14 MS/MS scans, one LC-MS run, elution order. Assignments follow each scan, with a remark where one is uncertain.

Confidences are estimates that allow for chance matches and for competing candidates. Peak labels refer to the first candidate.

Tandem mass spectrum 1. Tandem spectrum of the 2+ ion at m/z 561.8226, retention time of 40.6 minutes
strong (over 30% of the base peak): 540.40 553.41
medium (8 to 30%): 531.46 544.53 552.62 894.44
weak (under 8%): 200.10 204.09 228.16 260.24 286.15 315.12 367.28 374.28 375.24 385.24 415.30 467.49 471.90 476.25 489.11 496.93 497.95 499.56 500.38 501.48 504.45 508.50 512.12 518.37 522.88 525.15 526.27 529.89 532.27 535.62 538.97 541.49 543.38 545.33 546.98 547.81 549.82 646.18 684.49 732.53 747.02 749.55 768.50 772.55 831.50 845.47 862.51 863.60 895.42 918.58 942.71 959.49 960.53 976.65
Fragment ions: {"942.71": "y8", "862.51": "b7", "552.62": "parent-18^2", "863.60": "b7 M+1"}
Plausible peptides:
#1 [Carbamyl]-HGILRELNK | uncertain

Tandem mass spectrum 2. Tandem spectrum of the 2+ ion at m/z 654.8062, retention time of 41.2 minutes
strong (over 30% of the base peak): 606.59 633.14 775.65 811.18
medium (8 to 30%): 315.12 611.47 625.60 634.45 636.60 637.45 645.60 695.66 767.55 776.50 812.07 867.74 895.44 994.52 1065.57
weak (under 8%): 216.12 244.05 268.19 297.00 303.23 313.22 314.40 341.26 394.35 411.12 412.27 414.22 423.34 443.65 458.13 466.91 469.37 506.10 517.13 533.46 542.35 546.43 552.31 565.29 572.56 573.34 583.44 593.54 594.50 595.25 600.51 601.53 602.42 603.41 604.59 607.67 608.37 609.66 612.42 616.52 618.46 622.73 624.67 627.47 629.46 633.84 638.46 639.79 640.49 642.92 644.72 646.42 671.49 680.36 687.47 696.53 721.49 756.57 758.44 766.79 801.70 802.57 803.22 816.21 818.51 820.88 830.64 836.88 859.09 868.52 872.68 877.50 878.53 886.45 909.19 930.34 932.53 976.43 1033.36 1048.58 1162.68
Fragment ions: {"423.34": "y3 +FEK", "552.31": "y4 +E", "680.36": "y5 +Q", "767.55": "y6 +S", "895.44": "y7 +Q", "994.52": "y8 +V", "1065.57": "y9 +A", "244.05": "b2 +[Carbamidomethyl]-DA", "315.12": "b3 +A", "414.22": "b4 +V", "542.35": "b5 +Q", "629.46": "b6 +S", "886.45": "b8 +QE", "877.50": "y7-18", "216.12": "a2", "645.60": "parent-18^2"}
Plausible peptides:
#1 [Carbamidomethyl]-DAAVQSQEFEK | favoured

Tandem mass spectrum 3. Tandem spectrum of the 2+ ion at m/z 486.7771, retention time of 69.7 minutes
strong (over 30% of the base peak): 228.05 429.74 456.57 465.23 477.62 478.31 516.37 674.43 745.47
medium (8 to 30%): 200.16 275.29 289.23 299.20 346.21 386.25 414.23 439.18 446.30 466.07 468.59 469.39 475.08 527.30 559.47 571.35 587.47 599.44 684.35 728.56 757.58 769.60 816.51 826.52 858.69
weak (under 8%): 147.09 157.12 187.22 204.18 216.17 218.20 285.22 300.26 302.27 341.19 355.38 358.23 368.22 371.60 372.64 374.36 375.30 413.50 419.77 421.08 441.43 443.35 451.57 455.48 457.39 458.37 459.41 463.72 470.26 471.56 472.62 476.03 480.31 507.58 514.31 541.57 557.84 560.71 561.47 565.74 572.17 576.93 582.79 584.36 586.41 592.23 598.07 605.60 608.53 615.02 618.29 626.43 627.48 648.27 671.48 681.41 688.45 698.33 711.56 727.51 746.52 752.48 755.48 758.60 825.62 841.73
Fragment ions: {"147.09": "y1 +K", "218.20": "y2 +A", "289.23": "y3 +A", "346.21": "y4 +G", "459.41": "y5 +I", "516.37": "y6 +G", "587.47": "y7 +A", "674.43": "y8 +S", "745.47": "y9 +A", "816.51": "y10 +A", "157.12": "b1 +[Carbamyl]-L", "228.05": "b2 +A", "299.20": "b3 +A", "386.25": "b4 +S", "514.31": "b6 +AG", "627.48": "b7 +I", "684.35": "b8 +G", "755.48": "b9 +A", "826.52": "b10 +A", "368.22": "b4-18", "439.18": "b5-18", "358.23": "a4", "599.44": "a7", "200.16": "a2 or y2-18", "477.62": "parent-18^2", "746.52": "y9 M+1"}
Plausible peptides:
#1 [Carbamyl]-LAASAGIGAAK | probable
Mods: carbamylation on the N-terminus; Chemical formula: C41H73N13O14; Bond coverage: 10 of 10; Protein: Sporulation-control protein spo0M (spo0M, P71088); Residues: 7-17; Species: Bacillus subtilis

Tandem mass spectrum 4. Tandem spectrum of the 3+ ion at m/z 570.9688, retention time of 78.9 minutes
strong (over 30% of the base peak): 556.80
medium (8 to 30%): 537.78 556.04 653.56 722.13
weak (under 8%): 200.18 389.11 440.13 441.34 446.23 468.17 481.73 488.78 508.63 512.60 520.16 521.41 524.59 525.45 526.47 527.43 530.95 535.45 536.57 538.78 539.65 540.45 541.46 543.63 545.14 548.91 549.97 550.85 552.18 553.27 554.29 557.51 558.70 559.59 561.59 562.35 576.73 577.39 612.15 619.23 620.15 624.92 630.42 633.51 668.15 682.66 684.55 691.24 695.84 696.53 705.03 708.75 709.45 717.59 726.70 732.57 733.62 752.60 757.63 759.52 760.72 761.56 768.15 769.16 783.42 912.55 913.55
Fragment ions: {"446.23": "y4", "630.42": "y6 +AI", "759.52": "y7 +E", "653.56": "y11^2", "722.13": "y12^2 +H", "757.63": "y13^2 +A", "537.78": "y14^3 +P", "520.16": "b5", "576.73": "b10^2", "633.51": "b11^2 +I", "760.72": "y7 M+1"}
Plausible peptides:
#1 [Carbamyl]-GPAHNREFEAIVSLK | favoured

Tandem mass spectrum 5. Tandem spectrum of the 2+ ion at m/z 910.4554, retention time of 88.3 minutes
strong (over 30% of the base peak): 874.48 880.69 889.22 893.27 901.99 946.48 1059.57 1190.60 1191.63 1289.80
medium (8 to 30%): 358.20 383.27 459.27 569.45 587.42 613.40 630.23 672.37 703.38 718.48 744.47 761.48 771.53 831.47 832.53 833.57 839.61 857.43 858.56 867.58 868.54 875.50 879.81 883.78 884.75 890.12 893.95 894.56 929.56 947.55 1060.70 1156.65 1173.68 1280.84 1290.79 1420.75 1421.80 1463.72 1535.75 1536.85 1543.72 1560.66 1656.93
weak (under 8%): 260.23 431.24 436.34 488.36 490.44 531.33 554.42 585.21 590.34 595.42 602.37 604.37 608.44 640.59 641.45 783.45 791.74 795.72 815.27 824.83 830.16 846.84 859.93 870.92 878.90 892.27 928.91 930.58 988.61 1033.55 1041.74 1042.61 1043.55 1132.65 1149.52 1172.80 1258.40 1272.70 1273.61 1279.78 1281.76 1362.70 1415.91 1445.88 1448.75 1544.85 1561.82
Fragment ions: {"260.23": "y2 +LK", "490.44": "y4 +TE", "604.37": "y5 +N", "718.48": "y6 +N", "832.53": "y7 +N", "946.48": "y8 +N", "1059.57": "y9 +I", "1190.60": "y10 +M", "1289.80": "y11 +V", "1420.75": "y12 +M", "1535.75": "y13 +D", "531.33": "b4", "630.23": "b5 +V", "761.48": "b6 +M", "874.48": "b7 +I", "988.61": "b8 +N", "1560.66": "b13", "929.56": "y8-17", "1042.61": "y9-17", "1173.68": "y10-17", "1272.70": "y11-17", "383.27": "b3-17", "613.40": "b5-17", "744.47": "b6-17", "857.43": "b7-17", "1543.72": "b13-17", "602.37": "a5", "833.57": "y7 M+1", "858.56": "b7-17 M+1", "930.58": "y8-17 M+1", "947.55": "y8 M+1", "1043.55": "y9-17 M+1", "1060.70": "y9 M+1", "1191.63": "y10 M+1", "1273.61": "y11-17 M+1", "1290.79": "y11 M+1", "1421.80": "y12 M+1", "1536.85": "y13 M+1", "1544.85": "b13-17 M+1", "1561.82": "b13 M+1"}
Plausible peptides:
#1 [Carbamyl]-KIDMVMINNNNTELK | probable
Mods: carbamylation on the N-terminus; Chemical formula: C75H130N22O26S2; Bond coverage: 11 of 14; Protein: Oligopeptide-binding protein OppA (oppA, P24141); Residues: 247-261; Species: Bacillus subtilis

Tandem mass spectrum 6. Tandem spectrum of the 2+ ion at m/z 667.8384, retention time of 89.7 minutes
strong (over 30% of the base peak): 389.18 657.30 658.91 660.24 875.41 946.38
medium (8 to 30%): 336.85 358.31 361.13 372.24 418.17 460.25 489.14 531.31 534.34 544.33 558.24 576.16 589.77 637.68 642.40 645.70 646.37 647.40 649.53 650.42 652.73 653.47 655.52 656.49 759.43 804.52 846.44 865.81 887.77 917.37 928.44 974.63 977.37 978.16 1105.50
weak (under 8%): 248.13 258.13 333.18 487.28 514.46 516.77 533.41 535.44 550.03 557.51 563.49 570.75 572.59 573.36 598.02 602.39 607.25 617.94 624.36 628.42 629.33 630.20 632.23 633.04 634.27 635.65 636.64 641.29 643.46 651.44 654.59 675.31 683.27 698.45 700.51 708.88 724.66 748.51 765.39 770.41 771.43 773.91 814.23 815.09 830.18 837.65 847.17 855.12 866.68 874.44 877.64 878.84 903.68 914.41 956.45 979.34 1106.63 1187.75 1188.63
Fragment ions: {"389.18": "y3 +NQK", "460.25": "y4 +A", "531.31": "y5 +A", "660.24": "y6 +E", "759.43": "y7 +V", "846.44": "y8 +S", "917.37": "y9 +A", "544.33": "y11^2 +IG", "248.13": "b2 +[Carbamyl]-GF", "361.13": "b3 +I", "418.17": "b4 +G", "489.14": "b5 +A", "576.16": "b6 +S", "675.31": "b7 +V", "804.52": "b8 +E", "875.41": "b9 +A", "946.38": "b10 +A", "1188.63": "b12 +NQ", "258.13": "y2-17", "956.45": "y10-18", "558.24": "b6-18", "657.30": "b7-18", "928.44": "b10-18", "333.18": "a3", "658.91": "parent-18^2"}
Plausible peptides:
#1 [Carbamyl]-GFIGASVEAANQK | probable
Mods: carbamylation on the N-terminus; Chemical formula: C57H91N17O20; Bond coverage: 10 of 12; Protein: CTP synthase (pyrG, P13242); Residues: 523-535; Species: Bacillus subtilis

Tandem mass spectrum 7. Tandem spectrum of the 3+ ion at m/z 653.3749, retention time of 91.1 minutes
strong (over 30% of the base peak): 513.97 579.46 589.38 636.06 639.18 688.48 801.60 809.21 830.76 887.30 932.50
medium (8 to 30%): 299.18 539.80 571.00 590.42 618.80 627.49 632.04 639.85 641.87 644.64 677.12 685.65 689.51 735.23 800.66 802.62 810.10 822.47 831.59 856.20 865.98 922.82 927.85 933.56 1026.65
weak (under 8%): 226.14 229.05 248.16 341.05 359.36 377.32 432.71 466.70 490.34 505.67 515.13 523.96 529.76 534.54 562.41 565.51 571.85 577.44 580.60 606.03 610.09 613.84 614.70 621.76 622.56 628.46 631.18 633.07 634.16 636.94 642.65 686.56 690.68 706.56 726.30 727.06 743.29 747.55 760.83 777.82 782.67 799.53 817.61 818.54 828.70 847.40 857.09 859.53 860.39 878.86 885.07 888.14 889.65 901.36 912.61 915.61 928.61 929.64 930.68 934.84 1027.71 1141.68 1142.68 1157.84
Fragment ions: {"248.16": "y2 +TK", "377.32": "y3 +E", "490.34": "y4 +I", "589.38": "y5 +V", "688.48": "y6 +V", "801.60": "y7 +I", "929.64": "y8 +Q", "1026.65": "y9 +P", "513.97": "y9^2", "1141.68": "y10 +D", "809.21": "y14^2", "539.80": "y14^3", "865.98": "y15^2 +L", "229.05": "b2 +[Carbamyl]-NA", "817.61": "b7", "932.50": "b8 +D", "579.46": "b10^2 +PQ", "636.06": "b11^2 +I", "685.65": "b12^2 +V", "735.23": "b13^2 +V", "856.20": "b15^2 +IE", "799.53": "b7-18", "590.42": "y5 M+1", "802.62": "y7 M+1", "818.54": "b7 M+1", "933.56": "b8 M+1", "1027.71": "y9 M+1", "1142.68": "y10 M+1"}
Plausible peptides:
#1 [Carbamyl]-NALPHLKDPQIVVIETK | uncertain
#2 NALPHLK[Carbamyl]DPQIVVIETK | outside chance
The peaks do not settle the modification site.

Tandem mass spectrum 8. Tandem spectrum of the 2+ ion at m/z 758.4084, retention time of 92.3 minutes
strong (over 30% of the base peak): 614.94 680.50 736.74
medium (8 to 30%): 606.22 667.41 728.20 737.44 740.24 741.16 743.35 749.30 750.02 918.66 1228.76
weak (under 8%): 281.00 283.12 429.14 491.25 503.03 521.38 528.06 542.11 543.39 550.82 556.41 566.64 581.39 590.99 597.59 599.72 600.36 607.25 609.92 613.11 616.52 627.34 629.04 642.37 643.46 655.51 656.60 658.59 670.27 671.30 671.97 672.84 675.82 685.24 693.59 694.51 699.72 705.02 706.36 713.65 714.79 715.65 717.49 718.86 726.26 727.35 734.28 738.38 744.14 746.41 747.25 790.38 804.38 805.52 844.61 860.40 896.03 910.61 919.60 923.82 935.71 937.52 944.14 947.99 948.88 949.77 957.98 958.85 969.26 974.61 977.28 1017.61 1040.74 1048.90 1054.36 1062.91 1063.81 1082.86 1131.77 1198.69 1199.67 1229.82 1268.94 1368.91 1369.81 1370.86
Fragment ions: {"717.49": "y6", "918.66": "y8 +NS", "1131.77": "y11 +GGV", "1228.76": "y12 +P", "614.94": "y12^2", "680.50": "y13^2 +M", "1369.81": "b13", "606.22": "y12-18^2", "749.30": "parent-18^2", "919.60": "y8 M+1", "1229.82": "y12 M+1", "1370.86": "b13 M+1"}
Plausible peptides:
#1 [Carbamyl]-LMPGGVNSPVRAFK | probable
Mods: carbamylation on the N-terminus; Chemical formula: C67H110N20O18S; Bond coverage: 6 of 13; Protein: Glutamate-1-semialdehyde 2,1-aminomutase (hemL, P30949); Residues: 17-30; Species: Bacillus subtilis

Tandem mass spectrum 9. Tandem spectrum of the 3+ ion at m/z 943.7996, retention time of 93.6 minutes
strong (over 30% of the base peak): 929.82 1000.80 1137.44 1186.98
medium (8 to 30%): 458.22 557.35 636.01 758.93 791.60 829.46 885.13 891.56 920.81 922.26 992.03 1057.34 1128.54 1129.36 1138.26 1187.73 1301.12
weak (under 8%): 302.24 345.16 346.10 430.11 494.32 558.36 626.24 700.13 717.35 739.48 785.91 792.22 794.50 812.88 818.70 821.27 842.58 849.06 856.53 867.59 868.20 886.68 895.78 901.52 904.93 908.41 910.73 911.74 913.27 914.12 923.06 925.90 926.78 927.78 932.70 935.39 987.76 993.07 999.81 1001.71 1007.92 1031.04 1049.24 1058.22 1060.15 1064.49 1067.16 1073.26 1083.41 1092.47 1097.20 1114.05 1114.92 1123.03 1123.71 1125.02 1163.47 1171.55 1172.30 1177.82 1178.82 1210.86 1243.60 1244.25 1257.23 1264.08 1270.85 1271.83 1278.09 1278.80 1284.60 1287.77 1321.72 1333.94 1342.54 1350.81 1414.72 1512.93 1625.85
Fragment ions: {"886.68": "y7", "987.76": "y8 +T", "1270.85": "y11 +PGE", "636.01": "y11^2", "856.53": "y15^2", "885.13": "y16^2 +G", "920.81": "y17^2 +A", "1000.80": "y18^2 +C[Carbamidomethyl]", "1057.34": "y19^2 +I", "1137.44": "y20^2 +C[Carbamidomethyl]", "1186.98": "y21^2 +V", "791.60": "y21^3", "1301.12": "y23^2 +DI", "891.56": "y24^3 +A", "345.16": "b3 +[Carbamyl]-DAD", "458.22": "b4 +I", "557.35": "b5 +V", "717.35": "b6 +C[Carbamidomethyl]", "922.26": "b17^2", "1128.54": "y20-18^2 or y20-17^2", "558.36": "b5 M+1", "1271.83": "y11 M+1"}
Plausible peptides:
#1 [Carbamyl]-DADIVC[Carbamidomethyl]IC[Carbamidomethyl]AGANQKPGETRLELVEK | probable
Mods: carbamylation on the N-terminus, carbamidomethylation on C6 and carbamidomethylation on C8; Chemical formula: C117H197N35O42S2; Bond coverage: 13 of 24; Protein: L-lactate dehydrogenase (ldh, P13714); Residues: 73-97; Species: Bacillus subtilis

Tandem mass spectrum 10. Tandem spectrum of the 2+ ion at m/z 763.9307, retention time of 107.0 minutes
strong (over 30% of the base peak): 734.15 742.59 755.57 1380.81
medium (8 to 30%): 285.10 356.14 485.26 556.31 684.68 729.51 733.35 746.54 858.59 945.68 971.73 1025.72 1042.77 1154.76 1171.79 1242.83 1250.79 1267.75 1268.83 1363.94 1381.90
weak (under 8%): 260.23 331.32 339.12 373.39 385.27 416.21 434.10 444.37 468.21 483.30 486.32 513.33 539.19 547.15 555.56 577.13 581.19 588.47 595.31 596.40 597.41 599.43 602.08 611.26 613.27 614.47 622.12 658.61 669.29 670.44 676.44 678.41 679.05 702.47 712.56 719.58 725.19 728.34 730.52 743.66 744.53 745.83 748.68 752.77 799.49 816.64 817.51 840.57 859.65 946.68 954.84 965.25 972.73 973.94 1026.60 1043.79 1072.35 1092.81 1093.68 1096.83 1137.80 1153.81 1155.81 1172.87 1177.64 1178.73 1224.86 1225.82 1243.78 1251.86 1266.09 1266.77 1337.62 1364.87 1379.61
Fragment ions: {"260.23": "y2 +IK", "373.39": "y3 +L", "658.61": "y5 +RE", "729.51": "y6 +A", "858.59": "y7 +E", "971.73": "y8 +L", "1042.77": "y9 +A", "1171.79": "y10 +E", "1242.83": "y11 +A", "285.10": "b2 +[Carbamyl]-QI", "356.14": "b3 +A", "485.26": "b4 +E", "556.31": "b5 +A", "1267.75": "b11", "1380.81": "b12 +I", "712.56": "y6-17", "840.57": "y7-18", "1153.81": "y10-18", "1224.86": "y11-18", "1225.82": "y11-17", "468.21": "b4-17", "1250.79": "b11-17", "1025.72": "y9-17 or b9", "1154.76": "y10-17 or b10", "486.32": "b4 M+1", "730.52": "y6 M+1", "859.65": "y7 M+1", "972.73": "y8 M+1", "1043.79": "y9 M+1", "1172.87": "y10 M+1", "1243.78": "y11 M+1", "1251.86": "b11-17 M+1", "1268.83": "b11 M+1", "1381.90": "b12 M+1"}
Plausible peptides:
#1 [Carbamyl]-QIAEALEARELIK | probable
Mods: carbamylation on the N-terminus; Chemical formula: C66H115N19O22; Bond coverage: 10 of 12; Protein: Probable RNA-binding protein YqeI (yqeI, P54454); Residues: 35-47; Species: Bacillus subtilis

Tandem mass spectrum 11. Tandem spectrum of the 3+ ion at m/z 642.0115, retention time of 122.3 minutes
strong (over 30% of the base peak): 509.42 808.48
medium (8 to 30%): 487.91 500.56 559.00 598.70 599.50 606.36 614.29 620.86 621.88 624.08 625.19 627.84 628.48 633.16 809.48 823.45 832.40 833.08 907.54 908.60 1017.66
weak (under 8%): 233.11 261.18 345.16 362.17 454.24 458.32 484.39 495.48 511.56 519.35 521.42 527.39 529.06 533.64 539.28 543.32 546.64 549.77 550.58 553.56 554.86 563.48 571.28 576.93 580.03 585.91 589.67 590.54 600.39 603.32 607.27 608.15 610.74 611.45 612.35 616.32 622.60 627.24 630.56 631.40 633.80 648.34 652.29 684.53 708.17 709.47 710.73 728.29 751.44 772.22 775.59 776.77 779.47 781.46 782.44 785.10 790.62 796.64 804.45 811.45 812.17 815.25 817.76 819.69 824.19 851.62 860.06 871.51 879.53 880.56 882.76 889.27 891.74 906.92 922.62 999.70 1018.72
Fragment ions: {"519.35": "y4", "648.34": "y5 +E", "1017.66": "y8 +PTK[Carbamyl]", "509.42": "y8^2", "559.00": "y9^2 +V", "832.40": "y14^2", "261.18": "b2 +FL", "539.28": "b4 +YD", "652.29": "b5 +I", "709.47": "b6 +G", "808.48": "b7 +V", "907.54": "b8 +V", "627.84": "y11-18^2", "823.45": "y14-18^2", "809.48": "b7 M+1", "908.60": "b8 M+1", "1018.72": "y8 M+1"}
Plausible peptides:
#1 FLYDIGVVPTK[Carbamyl]EPFQK | probable
Mods: carbamylation on K11; Chemical formula: C92H138N20O25; Bond coverage: 8 of 15; Protein: Leucine--tRNA ligase (leuS, P36430); Residues: 547-562; Species: Bacillus subtilis

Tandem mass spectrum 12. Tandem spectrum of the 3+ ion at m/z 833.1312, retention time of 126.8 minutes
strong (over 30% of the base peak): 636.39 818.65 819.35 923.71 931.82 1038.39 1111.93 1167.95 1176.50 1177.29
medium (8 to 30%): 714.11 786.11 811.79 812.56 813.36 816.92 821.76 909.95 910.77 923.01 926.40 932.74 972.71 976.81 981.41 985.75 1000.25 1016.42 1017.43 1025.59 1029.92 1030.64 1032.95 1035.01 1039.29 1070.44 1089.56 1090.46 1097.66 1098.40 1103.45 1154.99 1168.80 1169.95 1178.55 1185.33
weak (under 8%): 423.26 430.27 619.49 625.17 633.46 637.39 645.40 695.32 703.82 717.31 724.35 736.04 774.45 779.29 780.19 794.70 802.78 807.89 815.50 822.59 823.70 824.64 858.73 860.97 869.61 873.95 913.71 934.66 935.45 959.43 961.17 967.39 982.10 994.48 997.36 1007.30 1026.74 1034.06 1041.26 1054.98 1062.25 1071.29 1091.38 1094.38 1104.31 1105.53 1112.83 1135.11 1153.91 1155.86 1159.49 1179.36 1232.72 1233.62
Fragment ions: {"423.26": "y3 +FEK", "636.39": "y5 +VN", "1232.72": "y11", "934.66": "y16^2", "1035.01": "y18^2 +VT", "1070.44": "y19^2 +A", "1178.55": "y21^2 +SE", "786.11": "y21^3", "430.27": "b4", "931.82": "b17^2", "981.41": "b18^2 +V", "1038.39": "b19^2 +N", "1111.93": "b20^2 +F", "1176.50": "b21^2 +E", "637.39": "y5 M+1", "1233.62": "y11 M+1"}
Plausible peptides:
#1 [Carbamyl]-VSEAVTPLLRRPISIADVNFEK | favoured

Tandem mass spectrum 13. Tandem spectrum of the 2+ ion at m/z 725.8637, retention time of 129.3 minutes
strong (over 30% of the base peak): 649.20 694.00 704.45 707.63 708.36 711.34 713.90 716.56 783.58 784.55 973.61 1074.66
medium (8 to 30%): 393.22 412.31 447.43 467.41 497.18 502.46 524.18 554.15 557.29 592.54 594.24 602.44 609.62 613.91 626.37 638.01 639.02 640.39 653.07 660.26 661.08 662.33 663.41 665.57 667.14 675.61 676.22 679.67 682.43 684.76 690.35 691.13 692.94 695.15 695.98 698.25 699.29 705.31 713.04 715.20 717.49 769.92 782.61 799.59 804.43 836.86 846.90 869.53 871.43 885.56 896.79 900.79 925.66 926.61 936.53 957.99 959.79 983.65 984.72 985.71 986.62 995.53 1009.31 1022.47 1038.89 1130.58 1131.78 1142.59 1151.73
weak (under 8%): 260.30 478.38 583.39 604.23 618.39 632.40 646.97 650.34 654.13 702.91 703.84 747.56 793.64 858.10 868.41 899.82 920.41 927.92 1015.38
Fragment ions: no ion series assigned
Plausible peptides: no confident match

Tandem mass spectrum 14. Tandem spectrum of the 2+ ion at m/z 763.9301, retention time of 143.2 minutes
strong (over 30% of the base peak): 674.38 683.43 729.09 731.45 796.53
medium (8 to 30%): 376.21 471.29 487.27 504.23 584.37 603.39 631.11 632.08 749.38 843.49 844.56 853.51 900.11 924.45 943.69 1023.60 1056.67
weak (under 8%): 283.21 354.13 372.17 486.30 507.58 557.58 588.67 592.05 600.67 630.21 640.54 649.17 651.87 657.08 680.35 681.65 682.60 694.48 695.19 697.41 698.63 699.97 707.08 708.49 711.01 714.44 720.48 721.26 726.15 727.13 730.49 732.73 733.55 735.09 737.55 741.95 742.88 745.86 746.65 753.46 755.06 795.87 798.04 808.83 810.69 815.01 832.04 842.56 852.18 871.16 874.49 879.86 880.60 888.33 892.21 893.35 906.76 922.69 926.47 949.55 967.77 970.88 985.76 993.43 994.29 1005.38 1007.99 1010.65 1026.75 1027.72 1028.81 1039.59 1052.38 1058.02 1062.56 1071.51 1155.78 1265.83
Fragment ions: {"376.21": "y3 +NDK", "504.23": "y4 +Q", "603.39": "y5 +V", "674.38": "y6 +A", "731.45": "y7 +G", "844.56": "y8 +L", "943.69": "y9 +V", "1056.67": "y10 +I", "1155.78": "y11 +V", "372.17": "b4", "471.29": "b5 +V", "584.37": "b6 +I", "683.43": "b7 +V", "796.53": "b8 +L", "853.51": "b9 +G", "924.45": "b10 +A", "1023.60": "b11 +V", "1265.83": "b13 +QN", "486.30": "y4-18", "487.27": "y4-17", "1039.59": "y10-17", "283.21": "b3-18", "354.13": "b4-18"}
Plausible peptides:
#1 [Carbamyl]-LGSAVIVLGAVQNDK | probable
Mods: carbamylation on the N-terminus; Chemical formula: C66H115N19O22; Bond coverage: 10 of 14; Protein: Alanine--tRNA ligase (alaS, O34526); Residues: 799-813; Species: Bacillus subtilis

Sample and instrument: The sample was sourced from Bacillus subtilis subsp. subtilis str. 168. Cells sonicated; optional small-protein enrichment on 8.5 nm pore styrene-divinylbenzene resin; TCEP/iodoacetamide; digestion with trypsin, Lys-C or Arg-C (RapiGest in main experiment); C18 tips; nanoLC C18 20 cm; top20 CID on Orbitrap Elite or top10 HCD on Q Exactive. The sample: strain: 168 trp+; material: cells; extract: Lys-C digest; method: LTQ Orbitrap Elite, CID. Proteins were proteolysed with trypsin. MS2 fragmentation method: CID. Fragment tolerance: 0.5 m/z.